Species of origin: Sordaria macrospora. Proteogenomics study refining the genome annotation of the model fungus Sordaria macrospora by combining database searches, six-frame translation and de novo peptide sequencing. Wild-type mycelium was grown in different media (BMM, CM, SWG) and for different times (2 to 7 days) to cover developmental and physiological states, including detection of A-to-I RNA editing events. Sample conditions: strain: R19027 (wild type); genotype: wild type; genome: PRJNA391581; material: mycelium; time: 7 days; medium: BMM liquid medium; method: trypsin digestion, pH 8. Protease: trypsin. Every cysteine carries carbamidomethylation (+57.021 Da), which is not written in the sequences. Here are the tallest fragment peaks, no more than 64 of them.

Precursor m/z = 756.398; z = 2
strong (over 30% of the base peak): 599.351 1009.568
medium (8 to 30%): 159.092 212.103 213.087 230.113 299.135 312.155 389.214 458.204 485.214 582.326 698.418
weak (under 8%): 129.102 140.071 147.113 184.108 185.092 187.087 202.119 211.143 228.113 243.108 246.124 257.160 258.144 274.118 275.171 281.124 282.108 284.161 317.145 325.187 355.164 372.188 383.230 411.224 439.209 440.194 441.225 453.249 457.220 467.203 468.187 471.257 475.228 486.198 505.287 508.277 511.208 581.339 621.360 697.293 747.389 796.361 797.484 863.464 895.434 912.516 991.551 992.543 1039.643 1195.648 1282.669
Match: QTSWPDVVPINQK (0.99)
Modified residues: none | Elemental formula: C68H106N18O21 | Monoisotopic mass: 1510.7780 Da | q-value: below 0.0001 | From protein: Actin-related protein 8 (SMACR_07086, A0A8S8ZLG7) | Residues: 24-36 | Protein's organism: Sordaria macrospora | Measured neutral mass: 1510.781 Da | Order not shown by the fragments: Q1-T2, P9-I10
What each peak is:
147.11 y1
275.17 y2
389.21 y3
599.35 y5
698.42 y6
797.48 y7
912.52 y8
1009.57 y9
505.29 y9 2+
1195.65 y10
1282.67 y11
230.11 b2
317.15 b3
129.10 y1-H2O
257.16 y2-H2O
258.14 y2-NH3
372.19 y3-NH3
582.33 y5-NH3
991.55 y9-H2O
992.54 y9-NH3
212.10 b2-H2O
213.09 b2-NH3
299.14 b3-H2O
485.21 b4-H2O
486.20 b4-NH3
697.29 b6-H2O
796.36 b7-H2O
895.43 b8-H2O
202.12 a2
747.39 prec-H2O 2+
211.14 internal PI
243.11 internal NQ
246.12 internal SW-CO
274.12 internal SW
312.16 internal PDV
325.19 internal PIN
411.22 internal PDVV
453.25 internal PINQ
508.28 internal PDVVP
621.36 internal PDVVPI
159.09 imm W